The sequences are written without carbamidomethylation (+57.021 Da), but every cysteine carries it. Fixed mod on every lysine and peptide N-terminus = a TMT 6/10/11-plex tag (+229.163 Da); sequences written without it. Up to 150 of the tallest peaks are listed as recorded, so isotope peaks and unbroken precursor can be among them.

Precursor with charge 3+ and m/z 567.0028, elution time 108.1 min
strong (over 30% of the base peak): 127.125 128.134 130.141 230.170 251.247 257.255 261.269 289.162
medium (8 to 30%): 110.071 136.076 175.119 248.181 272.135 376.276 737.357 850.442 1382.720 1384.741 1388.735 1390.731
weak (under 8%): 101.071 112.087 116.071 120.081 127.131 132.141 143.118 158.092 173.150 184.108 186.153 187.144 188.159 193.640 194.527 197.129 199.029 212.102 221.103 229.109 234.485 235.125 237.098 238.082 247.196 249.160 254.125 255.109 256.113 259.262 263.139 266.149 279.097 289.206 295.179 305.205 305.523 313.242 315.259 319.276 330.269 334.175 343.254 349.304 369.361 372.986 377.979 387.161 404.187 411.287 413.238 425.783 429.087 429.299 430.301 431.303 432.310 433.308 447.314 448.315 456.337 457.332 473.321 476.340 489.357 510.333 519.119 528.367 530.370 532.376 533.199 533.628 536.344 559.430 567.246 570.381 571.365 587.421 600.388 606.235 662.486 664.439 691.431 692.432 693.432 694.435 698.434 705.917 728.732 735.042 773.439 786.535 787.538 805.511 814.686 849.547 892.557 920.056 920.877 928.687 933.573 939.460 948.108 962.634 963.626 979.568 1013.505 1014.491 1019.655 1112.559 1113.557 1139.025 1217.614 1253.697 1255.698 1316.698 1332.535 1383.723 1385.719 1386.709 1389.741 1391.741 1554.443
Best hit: KVYLGLYDNR, probability 99%
Molecular formula: C73[13C]8H129N17[15N]2O20
Error: -0.3 ppm
Matched intensity: 42%
Bonds covered: 8 of 9
Protein's organism: Mytilus galloprovincialis
Precursor neutral mass: 1697.987 Da
Residues the ladder does not order: L6-Y7
Labelled peaks:
tag reporter 128.134
tag reporter 127.125
y2 289.162
tag reporter 130.141
whole tag 230.170
Y immonium 136.076
y6 737.357
y1 175.119
y7 850.442
y2-NH3 272.135
b3 849.547
y9 1112.559
y8 1013.505
tag reporter 127.131
y1-NH3 158.092
b1 587.421
YLG internal 334.175
R-NH3 immonium 112.087
b5 1019.655
y3-NH3 387.161
a1 559.430
b5 2+ 510.333
b4 962.634
y3 404.187
b4-NH3 2+ 473.321
b8 2+ 705.917
y9 iso1 1113.557

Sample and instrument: Species: Mytilus galloprovincialis. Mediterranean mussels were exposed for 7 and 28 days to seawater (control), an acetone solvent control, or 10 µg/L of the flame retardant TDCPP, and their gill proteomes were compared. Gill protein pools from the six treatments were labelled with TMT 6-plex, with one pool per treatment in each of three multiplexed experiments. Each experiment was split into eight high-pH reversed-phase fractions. Sample details: run type: fraction series; material: gills; mixed conditions: control, solvent control (acetone) and TDCPP 10 µg/L at 7 and 28 days; extract: high pH reversed-phase peptide fraction; fraction: fraction 7. Enzyme: trypsin. The instrument used was LTQ Orbitrap Elite.